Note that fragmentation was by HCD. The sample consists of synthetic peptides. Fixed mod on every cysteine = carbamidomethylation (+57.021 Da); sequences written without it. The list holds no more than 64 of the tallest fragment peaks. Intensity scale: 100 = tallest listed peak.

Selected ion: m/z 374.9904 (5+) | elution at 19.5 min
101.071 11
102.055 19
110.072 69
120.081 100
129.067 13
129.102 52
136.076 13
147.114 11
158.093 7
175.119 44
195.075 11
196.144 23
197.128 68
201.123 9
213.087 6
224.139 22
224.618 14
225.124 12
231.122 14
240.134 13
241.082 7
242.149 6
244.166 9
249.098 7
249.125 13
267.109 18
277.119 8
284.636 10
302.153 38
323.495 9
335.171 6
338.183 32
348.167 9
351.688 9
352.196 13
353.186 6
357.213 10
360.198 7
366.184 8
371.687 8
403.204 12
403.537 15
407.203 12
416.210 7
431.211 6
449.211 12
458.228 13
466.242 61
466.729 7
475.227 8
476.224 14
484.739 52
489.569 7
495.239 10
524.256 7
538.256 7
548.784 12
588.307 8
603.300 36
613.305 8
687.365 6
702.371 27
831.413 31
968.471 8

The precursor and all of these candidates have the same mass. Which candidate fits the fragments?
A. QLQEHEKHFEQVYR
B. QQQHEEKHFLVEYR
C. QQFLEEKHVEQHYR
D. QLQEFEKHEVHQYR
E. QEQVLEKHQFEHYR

D.

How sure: 0.99
Ion assignments:
101.071	a1
102.055	imm. E
110.072	imm. H
120.081	imm. F
136.076	imm. Y
158.093	y1-NH3
175.119	y1
224.139	b2-H2O
225.124	b2-NH3
242.149	b2
249.098	HE-H2O internal
249.125	EF-CO internal
267.109	HE internal
277.119	EF internal
302.153	y4²⁺
323.495	y7³⁺
338.183	y2
351.688	y5²⁺
352.196	b3-H2O
353.186	b3-NH3
407.203	y6-H2O²⁺
416.210	y6²⁺
449.211	y3-NH3
458.228	y10³⁺
466.242	y3
476.224	y7-NH3²⁺
484.739	y7²⁺
548.784	y8²⁺
603.300	y4
613.305	y9²⁺
702.371	y5
831.413	y6
968.471	y7